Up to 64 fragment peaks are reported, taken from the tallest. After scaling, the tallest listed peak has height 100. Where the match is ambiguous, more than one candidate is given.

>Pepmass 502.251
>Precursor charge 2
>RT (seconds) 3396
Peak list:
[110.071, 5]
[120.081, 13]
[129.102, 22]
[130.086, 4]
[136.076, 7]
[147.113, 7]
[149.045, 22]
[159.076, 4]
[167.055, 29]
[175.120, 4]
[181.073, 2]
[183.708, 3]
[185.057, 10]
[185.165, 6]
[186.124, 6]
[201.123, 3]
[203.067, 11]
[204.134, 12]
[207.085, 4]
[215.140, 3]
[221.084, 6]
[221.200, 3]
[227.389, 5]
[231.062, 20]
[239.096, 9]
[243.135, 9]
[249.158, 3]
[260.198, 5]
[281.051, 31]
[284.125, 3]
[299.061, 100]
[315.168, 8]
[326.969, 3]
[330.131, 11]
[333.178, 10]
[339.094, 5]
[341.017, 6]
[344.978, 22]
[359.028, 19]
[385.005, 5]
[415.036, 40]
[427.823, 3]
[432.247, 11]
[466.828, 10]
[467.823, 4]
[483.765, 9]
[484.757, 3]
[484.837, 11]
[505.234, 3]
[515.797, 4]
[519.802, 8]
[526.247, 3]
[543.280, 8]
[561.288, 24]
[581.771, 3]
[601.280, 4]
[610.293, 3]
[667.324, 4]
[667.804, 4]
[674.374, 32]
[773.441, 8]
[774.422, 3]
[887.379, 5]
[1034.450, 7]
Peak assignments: y1 +K (147.113) | y2 +G (204.134) | y3 +E (333.178) | y4 +V (432.247) | y5 +E (561.288) | y6 +I (674.374) | y7 +V (773.441) | b2 +DD (231.062) | b3 +V (330.131) | y1-H2O (129.102) | y1-NH3 (130.086) | y2-H2O (186.124) | y3-H2O (315.168) | y5-H2O (543.280) | a2 (203.067)
Leading candidate: DDVIEVEGK
Confidence: 0.99
Lower-ranked matches: none in contention
Theoretical neutral mass: 1002.4870 Da; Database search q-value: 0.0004; Precursor neutral mass: 1002.487 Da

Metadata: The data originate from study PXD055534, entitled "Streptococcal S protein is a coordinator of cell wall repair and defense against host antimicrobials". organism=Streptococcus pneumoniae D39. Experimental condition: strain: D39; material: cell lysate; medium: C+Y medium; time: exponential phase (OD600 0.2); extract: GFP-Trap pull-down. Enzyme: trypsin. MS/MS acquired on Orbitrap Exploris 480.